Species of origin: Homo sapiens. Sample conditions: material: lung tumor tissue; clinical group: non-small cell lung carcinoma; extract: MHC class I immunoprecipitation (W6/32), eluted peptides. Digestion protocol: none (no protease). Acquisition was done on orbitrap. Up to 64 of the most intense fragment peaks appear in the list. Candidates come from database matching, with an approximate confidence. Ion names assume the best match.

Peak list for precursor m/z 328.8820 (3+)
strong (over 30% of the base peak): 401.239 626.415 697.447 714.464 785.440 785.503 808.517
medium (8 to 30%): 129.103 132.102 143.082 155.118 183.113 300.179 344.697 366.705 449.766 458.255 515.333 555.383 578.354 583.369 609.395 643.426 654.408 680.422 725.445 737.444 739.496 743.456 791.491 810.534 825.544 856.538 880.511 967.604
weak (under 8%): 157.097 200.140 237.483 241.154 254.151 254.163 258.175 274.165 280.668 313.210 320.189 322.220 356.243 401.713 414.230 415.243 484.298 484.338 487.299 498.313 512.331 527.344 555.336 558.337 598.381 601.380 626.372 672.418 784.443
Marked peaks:
ion	m/z
y1	132.10
y4	515.33
y5	643.43
y5^2+	322.22
y6	714.46
y7	785.50
y8	856.54
b2	200.14
b6	626.42
b2-NH3	183.11
b3-NH3	254.15
b7-NH3	737.44
internal-AKR	356.24
internal-AKRQ	484.30
internal-KRQV	512.33
Leading candidate: KAAAKRQVL
How sure: 0.99
Other candidates: none in contention
Elemental formula: C43H81N15O11
Matched intensity: 27%
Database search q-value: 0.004
Source protein: Trafficking protein particle complex subunit 12 (TRAPPC12, Q8WVT3)
Protein's organism: Homo sapiens